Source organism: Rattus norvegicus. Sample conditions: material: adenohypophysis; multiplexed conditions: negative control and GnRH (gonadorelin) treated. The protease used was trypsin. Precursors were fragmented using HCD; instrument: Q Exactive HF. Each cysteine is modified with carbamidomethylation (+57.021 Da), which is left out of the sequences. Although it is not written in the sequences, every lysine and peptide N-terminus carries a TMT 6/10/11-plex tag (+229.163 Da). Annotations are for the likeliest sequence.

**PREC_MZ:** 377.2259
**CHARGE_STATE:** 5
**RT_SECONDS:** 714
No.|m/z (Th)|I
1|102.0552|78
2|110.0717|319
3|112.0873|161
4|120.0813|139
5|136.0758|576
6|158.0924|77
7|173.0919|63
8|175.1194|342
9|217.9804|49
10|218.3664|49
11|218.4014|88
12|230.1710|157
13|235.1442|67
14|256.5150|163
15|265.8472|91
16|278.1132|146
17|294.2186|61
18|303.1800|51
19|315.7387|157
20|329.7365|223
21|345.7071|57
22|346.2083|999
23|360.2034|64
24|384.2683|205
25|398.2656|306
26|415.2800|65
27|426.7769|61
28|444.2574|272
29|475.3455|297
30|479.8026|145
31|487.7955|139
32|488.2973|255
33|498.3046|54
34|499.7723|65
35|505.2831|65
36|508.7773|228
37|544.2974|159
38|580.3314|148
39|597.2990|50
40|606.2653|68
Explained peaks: 175.1194 = y1 | 303.1800 = y2 | 444.2574 = y7^2 | 508.7773 = y8^2 | 544.2974 = y9^2 | 294.2186 = b1^2 | 329.7365 = b2^2 | 398.2656 = b3^2 | 265.8472 = b3^3 | 498.3046 = b5^2 | 158.0924 = y1-NH3 | 499.7723 = y8-H2O^2 | 102.0552 = imm. E | 110.0717 = imm. H | 112.0873 = imm. R-NH3 | 230.1710 = tag ion
Likeliest peptide: KAHAELSREVQR (0.99)
Modified residues: only the fixed ones; Formula: C75[13C]8H142N24[15N]2O23; Bonds covered: 7 of 11; Observed mass: 1881.093 Da; Residues whose order the peaks leave open: L6-V10